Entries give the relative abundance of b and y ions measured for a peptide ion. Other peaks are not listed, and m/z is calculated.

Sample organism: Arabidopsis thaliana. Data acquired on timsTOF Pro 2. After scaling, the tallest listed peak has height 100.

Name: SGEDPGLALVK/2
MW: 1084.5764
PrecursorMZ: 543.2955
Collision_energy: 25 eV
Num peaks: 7
430.302 100 y4
600.408 50 y6
697.461 37 y7
727.326 38 b8
812.488 55 y8
840.410 84 b9
939.478 28 b10

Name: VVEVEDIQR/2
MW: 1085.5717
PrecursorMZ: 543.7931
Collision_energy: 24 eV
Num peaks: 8
328.187 72 b3
556.298 19 b5
660.331 44 y5
671.325 100 b6
759.400 80 y6
784.409 90 b7
888.442 94 y7
987.511 63 y8

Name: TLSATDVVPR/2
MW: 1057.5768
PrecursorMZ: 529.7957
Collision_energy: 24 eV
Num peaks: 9
371.240 66 y3
373.208 76 b4
470.309 64 y4
585.336 19 y5
589.283 57 b6
686.383 56 y6
757.420 60 y7
844.452 100 y8
957.536 22 y9

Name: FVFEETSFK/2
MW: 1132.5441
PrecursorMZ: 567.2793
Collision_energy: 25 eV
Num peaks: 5
523.255 43 b4
611.304 100 y5
740.346 73 y6
887.415 95 y7
986.483 86 y8